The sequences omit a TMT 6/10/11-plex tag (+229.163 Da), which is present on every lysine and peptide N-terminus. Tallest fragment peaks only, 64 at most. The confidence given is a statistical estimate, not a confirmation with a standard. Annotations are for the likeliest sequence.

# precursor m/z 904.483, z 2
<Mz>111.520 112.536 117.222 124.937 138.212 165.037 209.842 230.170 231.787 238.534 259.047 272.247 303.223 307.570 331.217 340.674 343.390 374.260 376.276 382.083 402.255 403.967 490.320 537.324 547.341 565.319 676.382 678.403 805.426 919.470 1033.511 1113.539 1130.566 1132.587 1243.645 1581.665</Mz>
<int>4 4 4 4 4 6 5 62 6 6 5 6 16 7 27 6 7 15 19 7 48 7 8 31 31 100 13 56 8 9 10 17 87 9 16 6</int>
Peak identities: 376.276: y1 | 490.320: y2 | 547.341: y3 | 676.382: y4 | 805.426: y5 | 919.470: y6 | 1033.511: y7 | 1130.566: y8 | 1243.645: y9 | 331.217: b1 | 402.255: b2 | 565.319: b3 | 678.403: b4 | 1132.587: b8 | 1113.539: y8-NH3 | 303.223: a1 | 374.260: a2 | 537.324: a3 | 230.170: cleaved tag
First choice: TAYLPNNEEGNK, 99%
Mods: only the fixed ones
Bond coverage: 11 of 11
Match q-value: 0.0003
Residues whose order the peaks leave open: none

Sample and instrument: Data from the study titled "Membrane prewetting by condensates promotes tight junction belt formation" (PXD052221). Derived from Canis lupus familiaris. Peptides were produced with trypsin as the protease. Acquisition was done on Orbitrap Fusion Lumos.